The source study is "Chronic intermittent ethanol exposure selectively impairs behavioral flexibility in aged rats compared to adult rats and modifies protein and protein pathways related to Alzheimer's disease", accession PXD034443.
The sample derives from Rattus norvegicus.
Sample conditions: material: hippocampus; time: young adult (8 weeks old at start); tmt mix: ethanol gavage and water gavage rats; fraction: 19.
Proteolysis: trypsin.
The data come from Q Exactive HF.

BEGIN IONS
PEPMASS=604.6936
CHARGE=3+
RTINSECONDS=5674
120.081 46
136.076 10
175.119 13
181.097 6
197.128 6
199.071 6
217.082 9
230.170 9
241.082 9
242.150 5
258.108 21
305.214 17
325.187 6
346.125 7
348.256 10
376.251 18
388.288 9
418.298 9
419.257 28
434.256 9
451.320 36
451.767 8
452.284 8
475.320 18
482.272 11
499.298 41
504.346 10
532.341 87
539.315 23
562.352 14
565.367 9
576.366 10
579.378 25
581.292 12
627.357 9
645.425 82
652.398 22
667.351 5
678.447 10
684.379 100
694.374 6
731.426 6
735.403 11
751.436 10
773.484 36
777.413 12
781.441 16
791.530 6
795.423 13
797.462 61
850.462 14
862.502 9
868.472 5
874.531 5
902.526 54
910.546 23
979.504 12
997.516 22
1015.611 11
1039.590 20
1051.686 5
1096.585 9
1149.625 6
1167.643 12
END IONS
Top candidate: [TMTpro]-NILQELLGQPVQR (confidence 99%)
Molecular formula: C74[13C]7H139N21[15N]2O23 | Error: -0.0 ppm | Intensity explained: 56% | Bond coverage: 10 of 12 | Precursor neutral mass: 1811.059 Da
Assignments:
684.379 → y6
532.341 → b2
645.425 → b3
797.462 → y7
902.526 → b5
499.298 → y4
773.484 → b4
419.257 → b1
910.546 → y8
258.108 → int. QE
1039.590 → y9
305.214 → tag ion
175.119 → y1
1167.643 → y10
1015.611 → b6
482.272 → y4-17
504.346 → a2
627.357 → y5
197.128 → int. PV
325.187 → int. QPV
874.531 → a5
667.351 → y6-17
242.150 → int. LQ